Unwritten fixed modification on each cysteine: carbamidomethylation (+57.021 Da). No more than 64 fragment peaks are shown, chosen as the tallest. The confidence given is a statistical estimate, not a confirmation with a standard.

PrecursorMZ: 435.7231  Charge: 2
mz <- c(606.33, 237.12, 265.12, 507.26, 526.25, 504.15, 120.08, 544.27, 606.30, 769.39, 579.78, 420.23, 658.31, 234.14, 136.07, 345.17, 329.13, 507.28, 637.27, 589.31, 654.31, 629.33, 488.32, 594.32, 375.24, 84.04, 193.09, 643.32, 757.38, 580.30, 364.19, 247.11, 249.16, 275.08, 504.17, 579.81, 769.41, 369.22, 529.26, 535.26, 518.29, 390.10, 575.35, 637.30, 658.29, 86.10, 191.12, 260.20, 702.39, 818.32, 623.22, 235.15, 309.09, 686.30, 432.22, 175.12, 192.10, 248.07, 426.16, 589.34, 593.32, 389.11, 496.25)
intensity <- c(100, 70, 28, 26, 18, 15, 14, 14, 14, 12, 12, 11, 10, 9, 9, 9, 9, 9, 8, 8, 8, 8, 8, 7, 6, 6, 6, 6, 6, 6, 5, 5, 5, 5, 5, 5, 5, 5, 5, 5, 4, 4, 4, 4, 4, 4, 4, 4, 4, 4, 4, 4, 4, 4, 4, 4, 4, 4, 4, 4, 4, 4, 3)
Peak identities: [(260.20, "y(2) +LK"), (420.23, "y(3) +C"), (507.26, "y(4) +S"), (606.33, "y(5) +V"), (769.39, "y(6) +Y"), (265.12, "b(2) +TY"), (364.19, "b(3) +V"), (589.31, "y(5)-NH3"), (247.11, "b(2)-H2O"), (237.12, "a(2)"), (248.07, "int. SC"), (86.10, "L/I immonium"), (136.07, "Y immonium")]
Possible identities: {"TYVSCLK": 0.98}
PTMs: only the fixed ones; Molecular formula: C38H63N9O12S; Theoretical neutral mass: 869.4317 Da; Mass error: -0.0 ppm; Explained intensity: 47%; Bond coverage: 5 of 6; Taxon: Homo sapiens; Measured neutral mass: 869.432 Da; Order taken from the database: L6-K7

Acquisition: The biological source of the sample is Homo sapiens. Sample details: material: induced pluripotent stem cells; strain: 32R1-P32. Proteins were digested with trypsin. The instrument was TripleTOF 5600.